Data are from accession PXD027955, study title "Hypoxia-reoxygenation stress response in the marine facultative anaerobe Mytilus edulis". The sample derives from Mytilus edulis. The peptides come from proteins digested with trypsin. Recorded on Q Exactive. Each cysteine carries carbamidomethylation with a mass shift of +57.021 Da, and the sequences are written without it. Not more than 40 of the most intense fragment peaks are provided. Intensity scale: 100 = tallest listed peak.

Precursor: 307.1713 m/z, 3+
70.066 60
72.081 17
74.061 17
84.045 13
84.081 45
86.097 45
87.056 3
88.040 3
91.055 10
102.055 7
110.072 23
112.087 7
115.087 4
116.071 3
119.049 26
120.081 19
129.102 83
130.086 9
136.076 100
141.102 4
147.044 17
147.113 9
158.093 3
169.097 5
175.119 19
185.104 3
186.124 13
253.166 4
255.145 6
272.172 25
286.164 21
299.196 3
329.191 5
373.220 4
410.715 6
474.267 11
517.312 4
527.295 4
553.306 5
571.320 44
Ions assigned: 136.076 -> immonium Y | 70.066 -> immonium P | 84.081 -> immonium K-NH3 | 571.320 -> y5 | 272.172 -> y2 | 286.164 -> y5++ | 175.119 -> y1 | 74.061 -> immonium T | 186.124 -> int GK | 474.267 -> y4 | 112.087 -> immonium R-NH3 | 255.145 -> y2-NH3 | 553.306 -> y5-H2O | 373.220 -> y3 | 158.093 -> y1-NH3
Sequence: YGKPTTPR
Certainty: 99%
Modified residues: none; Formula: C41H66N12O12; Calculated mass: 918.4923 Da; Precursor error: -0.3 ppm; Bond coverage: 5 of 7; Organism: Mytilus edulis